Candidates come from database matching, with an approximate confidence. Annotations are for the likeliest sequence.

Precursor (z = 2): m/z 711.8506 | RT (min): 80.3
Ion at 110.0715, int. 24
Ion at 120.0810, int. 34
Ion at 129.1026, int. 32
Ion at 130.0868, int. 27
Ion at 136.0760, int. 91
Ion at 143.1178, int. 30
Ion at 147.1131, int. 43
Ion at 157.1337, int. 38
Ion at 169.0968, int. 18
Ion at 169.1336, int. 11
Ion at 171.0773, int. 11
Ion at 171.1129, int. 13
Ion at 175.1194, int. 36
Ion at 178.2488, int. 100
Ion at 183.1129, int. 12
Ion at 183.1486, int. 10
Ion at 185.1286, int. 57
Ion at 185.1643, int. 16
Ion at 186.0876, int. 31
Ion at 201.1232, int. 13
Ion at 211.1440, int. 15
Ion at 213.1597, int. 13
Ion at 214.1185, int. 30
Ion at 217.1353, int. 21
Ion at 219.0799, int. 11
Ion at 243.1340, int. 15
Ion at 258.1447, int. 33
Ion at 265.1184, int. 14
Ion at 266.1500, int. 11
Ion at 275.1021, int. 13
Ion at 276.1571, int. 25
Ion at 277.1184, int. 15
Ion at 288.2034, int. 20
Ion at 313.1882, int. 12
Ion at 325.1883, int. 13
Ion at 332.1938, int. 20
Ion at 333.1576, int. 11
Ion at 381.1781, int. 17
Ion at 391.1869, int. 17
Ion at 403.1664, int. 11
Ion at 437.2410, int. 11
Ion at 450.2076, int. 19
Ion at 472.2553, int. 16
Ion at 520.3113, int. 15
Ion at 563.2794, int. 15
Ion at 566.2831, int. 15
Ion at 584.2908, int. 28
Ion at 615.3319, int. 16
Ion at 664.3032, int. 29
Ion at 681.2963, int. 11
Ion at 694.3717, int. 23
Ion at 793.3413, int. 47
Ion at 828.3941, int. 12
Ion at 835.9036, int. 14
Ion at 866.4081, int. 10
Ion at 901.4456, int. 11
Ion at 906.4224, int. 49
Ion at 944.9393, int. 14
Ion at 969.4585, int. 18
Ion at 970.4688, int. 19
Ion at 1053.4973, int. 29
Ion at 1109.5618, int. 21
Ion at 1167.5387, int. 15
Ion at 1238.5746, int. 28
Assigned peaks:
y1 +K 147.1131
y2 +E 276.1571
y3 +D 391.1869
y5 +C(cam)I 664.3032
y6 +E 793.3413
y7 +L 906.4224
y8 +F 1053.4973
y9 +N 1167.5387
y10 +A 1238.5746
b2 +LA 185.1286
y1-H2O 129.1026
y1-NH3 130.0868
y2-H2O 258.1447
a2 157.1337
internal ANF 333.1576
internal LEC(cam) 403.1664
immonium F 120.0810
Best candidate: LAANFLEC(cam)IDEK
Conf.: 99%
Not ruled out: none close
Elemental formula: C62H99N15O21S
Calculated mass: 1421.6861 Da
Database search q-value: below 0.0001
From protein: Nitrite and sulphite reductase 4Fe-4S region (Moth_1168, Q2RJA7)
Protein positions: 243-254
Organism: Moorella thermoacetica
Stretches of unproven order: L1-A2, C8-I9

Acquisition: The sample comes from Moorella thermoacetica ATCC 39073. Experimental condition: strain: ATCC 39073. Digestion of the proteins employed trypsin. Measured on Orbitrap Fusion Lumos (HCD).